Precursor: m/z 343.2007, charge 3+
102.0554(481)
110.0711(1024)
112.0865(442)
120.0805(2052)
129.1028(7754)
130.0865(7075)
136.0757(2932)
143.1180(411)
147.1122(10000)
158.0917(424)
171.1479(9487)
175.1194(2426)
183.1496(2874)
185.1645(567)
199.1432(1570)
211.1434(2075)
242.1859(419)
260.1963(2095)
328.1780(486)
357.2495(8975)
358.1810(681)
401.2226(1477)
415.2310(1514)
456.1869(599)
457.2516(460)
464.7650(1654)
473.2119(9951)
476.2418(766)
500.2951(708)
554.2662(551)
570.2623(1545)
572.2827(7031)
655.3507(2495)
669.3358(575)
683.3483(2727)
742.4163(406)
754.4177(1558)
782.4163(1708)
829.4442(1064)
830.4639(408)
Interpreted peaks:
- y1 +K, 147.1122
- y2 +L, 260.1963
- y3 +P, 357.2495
- y6 +NRD, 742.4163
- y7 +S, 829.4442
- y7^2, 415.2310
- y8^2 +V, 464.7650
- b2 +VV, 199.1432
- y1-18, 129.1028
- y1-17, 130.0865
- y2-18, 242.1859
- a2, 171.1479
- int. PL-28, 183.1496
- int. PL, 211.1434
- int. SNR, 358.1810
- int. VSNR, 457.2516
- int. SNRD, 473.2119
- imm R-17, 112.0865
Proposed sequence: VVSNRDPLK [0.99]
Theoretical neutral mass: 1026.5822 Da
Intensity explained: 68%
Bond coverage: 6 of 8
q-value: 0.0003
Neutral mass: 1026.580 Da
Order not shown by the fragments: N4-D6

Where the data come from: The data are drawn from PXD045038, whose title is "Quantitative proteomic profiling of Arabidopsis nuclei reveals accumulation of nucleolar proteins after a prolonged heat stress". The origin of the sample is Arabidopsis thaliana. The study asks how heat stress changes the nuclear proteome of Arabidopsis seedlings. Nuclei were isolated from 15-day-old Col-0 seedlings at 22 °C, after 37 °C for 4 h or 24 h, and after 24 h recovery at 22 °C, with three biological replicates each, and analysed by label-free quantification. Recorded for this sample: strain: Col-0; material: seedling nuclei; time: 15-day-old seedlings; medium: MS medium with 1% sucrose; extract: nuclear protein extract. Enzyme used for proteolysis: trypsin. Spectra from Q Exactive Plus.